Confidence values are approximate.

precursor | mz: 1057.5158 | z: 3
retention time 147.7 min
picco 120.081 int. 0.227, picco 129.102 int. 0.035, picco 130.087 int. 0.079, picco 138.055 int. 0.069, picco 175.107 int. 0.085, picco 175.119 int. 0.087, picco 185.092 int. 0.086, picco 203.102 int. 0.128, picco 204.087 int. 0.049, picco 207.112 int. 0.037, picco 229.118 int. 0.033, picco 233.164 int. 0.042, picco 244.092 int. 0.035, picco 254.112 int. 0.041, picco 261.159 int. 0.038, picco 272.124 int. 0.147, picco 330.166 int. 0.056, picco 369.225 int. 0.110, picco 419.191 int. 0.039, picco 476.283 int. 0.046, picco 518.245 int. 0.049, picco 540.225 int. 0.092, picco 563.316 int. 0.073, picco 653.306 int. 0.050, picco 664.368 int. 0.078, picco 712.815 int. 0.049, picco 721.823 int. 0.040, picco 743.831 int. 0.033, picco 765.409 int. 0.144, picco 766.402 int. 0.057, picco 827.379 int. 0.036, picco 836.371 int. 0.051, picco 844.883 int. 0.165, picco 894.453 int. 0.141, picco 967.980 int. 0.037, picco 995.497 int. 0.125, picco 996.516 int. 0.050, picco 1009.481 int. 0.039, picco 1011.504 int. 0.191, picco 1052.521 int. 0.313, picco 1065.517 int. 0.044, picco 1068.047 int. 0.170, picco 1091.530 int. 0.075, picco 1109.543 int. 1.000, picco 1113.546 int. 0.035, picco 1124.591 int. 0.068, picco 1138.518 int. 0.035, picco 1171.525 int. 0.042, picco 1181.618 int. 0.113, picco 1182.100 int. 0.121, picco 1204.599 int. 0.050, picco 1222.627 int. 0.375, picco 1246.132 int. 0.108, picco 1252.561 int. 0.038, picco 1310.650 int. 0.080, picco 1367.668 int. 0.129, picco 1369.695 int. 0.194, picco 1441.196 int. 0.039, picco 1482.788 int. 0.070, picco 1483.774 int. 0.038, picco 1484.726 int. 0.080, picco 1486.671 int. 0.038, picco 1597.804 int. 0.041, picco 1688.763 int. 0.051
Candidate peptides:
- TTSFNEENLISTTLDLFLGGTETTSSTLR plus a sodium ion in place of a proton (+21.982 Da), site not determined (good)
Protein match: Cytochrome P450 2J5 (Cyp2j5, O54749); Location: 292-320; Precursor neutral mass: 3169.526 Da
Ions assigned: 120.081 (imm(F)), 175.107 (a2), 175.119 (y1), 185.092 (b2-18), 203.102 (b2), 233.164 (int. LF-28), 244.092 (int. NE), 261.159 (int. LF), 272.124 (b3-18), 419.191 (b4-18), 476.283 (y4), 518.245 (y10-17(2+)), 563.316 (y5), 664.368 (y6), 765.409 (y7), 894.453 (y8), 967.980 (y18(2+)), 995.497 (y9), 1011.504 (y19(2+)), 1052.521 (y10), 1068.047 (y20(2+)), 1091.530 (y11-18), 1109.543 (y11), 1124.591 (y21(2+)), 1181.618 (y22(2+)), 1222.627 (y12), 1246.132 (y23(2+)), 1310.650 (y24(2+)), 1367.668 (y25(2+)), 1369.695 (y13), 1441.196 (y26(2+)), 1482.788 (y14), 1484.726 (y27(2+)), 1688.763 (b15)

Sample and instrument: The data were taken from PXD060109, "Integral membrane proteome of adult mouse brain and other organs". Sample from Mus musculus. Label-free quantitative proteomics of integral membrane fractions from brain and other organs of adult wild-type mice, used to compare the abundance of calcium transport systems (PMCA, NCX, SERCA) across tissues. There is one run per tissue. Sample conditions: genotype: wild type; material: kidney; extract: integral membrane fraction (carbonate-extracted); time: adult. The protease used was trypsin.